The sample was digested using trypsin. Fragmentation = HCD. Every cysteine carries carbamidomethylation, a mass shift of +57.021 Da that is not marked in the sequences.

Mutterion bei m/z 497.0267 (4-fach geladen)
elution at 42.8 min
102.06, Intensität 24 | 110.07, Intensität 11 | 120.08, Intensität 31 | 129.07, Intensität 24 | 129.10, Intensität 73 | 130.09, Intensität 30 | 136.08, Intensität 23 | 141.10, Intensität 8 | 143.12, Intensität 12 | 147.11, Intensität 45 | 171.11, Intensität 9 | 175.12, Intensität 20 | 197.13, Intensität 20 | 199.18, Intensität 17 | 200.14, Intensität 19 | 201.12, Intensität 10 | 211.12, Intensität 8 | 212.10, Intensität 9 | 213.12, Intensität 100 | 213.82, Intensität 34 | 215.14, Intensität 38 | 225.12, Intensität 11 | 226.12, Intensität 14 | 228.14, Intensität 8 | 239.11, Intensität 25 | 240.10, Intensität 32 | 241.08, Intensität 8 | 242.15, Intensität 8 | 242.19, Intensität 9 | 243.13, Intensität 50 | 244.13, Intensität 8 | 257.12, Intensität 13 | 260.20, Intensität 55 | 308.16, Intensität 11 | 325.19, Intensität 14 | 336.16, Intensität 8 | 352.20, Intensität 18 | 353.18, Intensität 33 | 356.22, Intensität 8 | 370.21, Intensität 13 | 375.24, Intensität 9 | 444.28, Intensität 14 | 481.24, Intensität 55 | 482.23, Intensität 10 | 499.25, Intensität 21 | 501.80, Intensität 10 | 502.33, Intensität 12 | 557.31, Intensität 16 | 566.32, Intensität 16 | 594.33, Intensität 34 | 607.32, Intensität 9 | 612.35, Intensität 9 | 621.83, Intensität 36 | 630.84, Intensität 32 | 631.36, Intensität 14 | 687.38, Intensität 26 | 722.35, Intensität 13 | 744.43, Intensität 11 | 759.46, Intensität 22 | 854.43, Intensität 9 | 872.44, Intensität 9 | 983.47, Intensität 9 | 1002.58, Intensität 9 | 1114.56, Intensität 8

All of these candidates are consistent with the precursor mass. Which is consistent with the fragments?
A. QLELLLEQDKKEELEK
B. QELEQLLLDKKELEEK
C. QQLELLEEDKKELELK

C = QQLELLEEDKKELELK.

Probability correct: 0.99
Fragment matches:
129.10 → y1-H2O
260.20 → y2
481.24 → b4-H2O
243.13 → internal LE
147.11 → y1
215.14 → internal LE-CO
621.83 → y10-H2O 2+
594.33 → b5-H2O
353.18 → b3-NH3
240.10 → b2-NH3
630.84 → y10 2+
130.09 → y1-NH3
687.38 → y11 2+
239.11 → b2-H2O
102.06 → Imm-E
759.46 → y6
499.25 → b4
352.20 → b3-H2O
557.31 → y9-H2O 2+
566.32 → y9 2+
444.28 → y7 2+
631.36 → y5
257.12 → b2
370.21 → b3
502.33 → y4
225.12 → internal LE-H2O
482.23 → b4-NH3
501.80 → y8 2+
242.19 → y2-H2O
1002.58 → y8
356.22 → internal LEL
244.13 → internal DK
242.15 → internal QL